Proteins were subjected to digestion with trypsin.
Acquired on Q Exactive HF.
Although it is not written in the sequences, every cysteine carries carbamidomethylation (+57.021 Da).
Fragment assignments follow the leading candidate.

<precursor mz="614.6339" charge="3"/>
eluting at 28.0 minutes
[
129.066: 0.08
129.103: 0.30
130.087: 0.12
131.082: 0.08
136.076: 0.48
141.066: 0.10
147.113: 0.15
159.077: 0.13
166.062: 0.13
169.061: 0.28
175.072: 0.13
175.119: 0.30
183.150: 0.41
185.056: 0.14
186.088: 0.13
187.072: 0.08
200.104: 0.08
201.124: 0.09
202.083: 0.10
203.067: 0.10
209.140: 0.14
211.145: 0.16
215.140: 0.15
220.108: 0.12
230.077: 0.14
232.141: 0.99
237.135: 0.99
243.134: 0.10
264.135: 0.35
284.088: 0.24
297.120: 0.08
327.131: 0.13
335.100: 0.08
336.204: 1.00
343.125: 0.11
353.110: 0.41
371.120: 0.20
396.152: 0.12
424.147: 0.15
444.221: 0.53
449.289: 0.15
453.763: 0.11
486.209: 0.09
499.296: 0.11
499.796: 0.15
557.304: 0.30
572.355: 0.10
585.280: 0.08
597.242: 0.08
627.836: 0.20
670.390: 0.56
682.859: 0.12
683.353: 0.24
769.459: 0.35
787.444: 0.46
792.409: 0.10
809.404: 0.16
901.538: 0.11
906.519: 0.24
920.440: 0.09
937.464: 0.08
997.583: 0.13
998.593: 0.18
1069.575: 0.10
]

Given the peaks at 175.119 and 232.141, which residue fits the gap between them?
The peaks are 57.022 apart, matching glycine (G) with residue mass 57.021.

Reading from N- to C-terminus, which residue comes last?
Arginine, symbol R.

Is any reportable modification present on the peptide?
The answer is no.

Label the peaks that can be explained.
175.119 (y1 +R), 232.141 (y2 +G), 444.221 (y4 +PD), 557.304 (y5 +L), 670.390 (y6 +L), 769.459 (y7 +V), 906.519 (y8 +H), 453.763 (y8++), 1069.575 (y9 +Y), 627.836 (y11++ +GQ), 187.072 (b2 +EG), 682.859 (y12-H2O++), 683.353 (y12-NH3++), 169.061 (b2-H2O), 284.088 (b3-H2O), 371.120 (b4-H2O), 159.077 (a2), 486.209 (int(GQYH)), 136.076 (imm. Y)

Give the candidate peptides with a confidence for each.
{"EGDSAQGQYHVLLPDGR": "99%"}

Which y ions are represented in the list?
y1, y2, y4, y5, y6, y7, y8, y9 and y11.

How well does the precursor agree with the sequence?
The m/z calculates to 614.6307, so the error is +5.1 ppm.

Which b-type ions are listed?
b2.